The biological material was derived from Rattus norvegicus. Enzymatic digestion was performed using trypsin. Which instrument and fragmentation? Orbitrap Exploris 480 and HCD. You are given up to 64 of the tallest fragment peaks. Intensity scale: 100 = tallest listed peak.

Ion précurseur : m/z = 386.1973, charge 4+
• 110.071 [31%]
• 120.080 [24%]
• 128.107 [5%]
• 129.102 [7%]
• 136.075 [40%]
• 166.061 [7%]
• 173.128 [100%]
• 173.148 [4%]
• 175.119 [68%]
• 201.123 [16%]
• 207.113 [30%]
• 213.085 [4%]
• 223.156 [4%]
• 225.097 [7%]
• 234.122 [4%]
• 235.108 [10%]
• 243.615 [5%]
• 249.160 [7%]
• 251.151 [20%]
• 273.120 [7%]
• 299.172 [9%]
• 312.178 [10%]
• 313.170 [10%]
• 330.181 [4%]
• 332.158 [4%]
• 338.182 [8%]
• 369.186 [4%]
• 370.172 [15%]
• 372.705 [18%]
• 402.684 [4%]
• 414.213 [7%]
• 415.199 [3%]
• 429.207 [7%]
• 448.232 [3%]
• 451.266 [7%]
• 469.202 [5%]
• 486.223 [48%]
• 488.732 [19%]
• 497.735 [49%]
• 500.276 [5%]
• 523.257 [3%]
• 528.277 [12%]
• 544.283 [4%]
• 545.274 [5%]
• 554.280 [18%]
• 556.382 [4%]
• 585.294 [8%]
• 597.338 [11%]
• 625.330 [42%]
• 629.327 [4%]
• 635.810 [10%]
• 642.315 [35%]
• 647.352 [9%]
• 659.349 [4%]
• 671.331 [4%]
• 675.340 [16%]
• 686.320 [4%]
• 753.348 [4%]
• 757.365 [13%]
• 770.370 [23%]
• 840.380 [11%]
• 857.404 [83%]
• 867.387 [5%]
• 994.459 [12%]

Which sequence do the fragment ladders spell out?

Precursor m/z = 386.1973, charge = 4+, neutral mass = 1540.760 Da.

Reading from the C-terminal end, the y series starts at water plus a proton (19.018):
y1 175.119: +156.101 = R
y2 312.178: +137.059 = H
y(n) 486.223: +174.045 = possibly S + S
y(n) 585.294: +99.071 = V
y(n) 642.315: +57.021 = G
y(n) 770.370: +128.055 = Q
y(n) 857.404: +87.034 = S
y(n) 994.459: +137.055 = H
Delta mass, final y ion to intact peptide (MH+): 547.31 = a gap of unknown composition

Together the steps give <547.31>HSQGV<174.045>HR, with each open stretch written as its mass.

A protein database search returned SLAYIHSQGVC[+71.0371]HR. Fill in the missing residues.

- SLAYI: calculated 547.301, observed 547.31
- C[+71.0371]: calculated 174.046, observed 174.045
The whole peptide comes to 1540.757 Da, against 1540.760 measured.

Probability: 0.90
Peak assignments: {"110.071": "immonium H", "136.075": "immonium Y", "173.128": "a2", "175.119": "y1", "201.123": "b2", "207.113": "int. AY-CO", "223.156": "int. IH-CO", "225.097": "int. HS", "235.108": "int. AY", "243.615": "y3++", "251.151": "int. IH", "273.120": "int. SQG", "312.178": "y2", "332.158": "y8+++", "338.182": "int. IHS", "414.213": "int. YIH", "429.207": "y7++", "469.202": "y3-NH3", "486.223": "y3", "488.732": "y8-H2O++", "497.735": "y8++", "545.274": "y9-H2O++", "554.280": "y9++", "585.294": "y4", "635.810": "y10++", "642.315": "y5", "671.331": "y11++", "753.348": "y6-NH3", "770.370": "y6", "840.380": "y7-NH3", "857.404": "y7", "994.459": "y8"}